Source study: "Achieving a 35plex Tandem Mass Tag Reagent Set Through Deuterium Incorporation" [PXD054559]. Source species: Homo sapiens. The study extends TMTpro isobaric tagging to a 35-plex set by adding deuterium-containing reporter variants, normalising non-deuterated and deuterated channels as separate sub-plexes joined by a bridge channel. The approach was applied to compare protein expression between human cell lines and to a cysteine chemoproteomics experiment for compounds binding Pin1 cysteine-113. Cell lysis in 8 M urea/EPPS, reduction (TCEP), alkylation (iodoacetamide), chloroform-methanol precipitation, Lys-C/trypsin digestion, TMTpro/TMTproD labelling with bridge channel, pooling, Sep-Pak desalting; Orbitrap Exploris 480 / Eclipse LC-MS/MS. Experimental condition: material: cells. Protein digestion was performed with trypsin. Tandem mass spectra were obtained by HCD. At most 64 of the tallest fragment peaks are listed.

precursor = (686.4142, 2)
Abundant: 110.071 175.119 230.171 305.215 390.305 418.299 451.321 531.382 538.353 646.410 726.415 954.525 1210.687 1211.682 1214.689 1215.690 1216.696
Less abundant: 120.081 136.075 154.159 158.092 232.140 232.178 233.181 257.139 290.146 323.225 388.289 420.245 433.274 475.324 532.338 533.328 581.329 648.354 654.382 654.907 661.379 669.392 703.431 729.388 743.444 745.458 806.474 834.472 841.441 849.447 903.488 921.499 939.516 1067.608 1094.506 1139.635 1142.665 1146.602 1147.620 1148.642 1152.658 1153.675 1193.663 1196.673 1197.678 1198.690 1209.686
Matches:
1. [+304.2071]-LLDGMSK[+304.2071] [99%]
Chemical formula: C48[13C]14H108N10[15N]4O17S | Monoisotopic mass: 1370.8089 Da | Error: +3.6 ppm | Matched intensity: 41% | Cleavages seen: 6 of 6 | Protein's organism: Homo sapiens | Measured neutral mass: 1370.814 Da | Order not fixed by the main ion series: none
Assignments:
mz,ion
646.41,b(3)
418.30,b(1)
726.42,y(4)
305.22,tag ion
451.32,y(1)
390.31,a(1)
538.35,y(2)
954.53,y(6)
531.38,b(2)
841.44,y(5)
834.47,b(5)
703.43,b(4)
806.47,a(5)
921.50,b(6)
669.39,y(3)
903.49,b(6)-H2O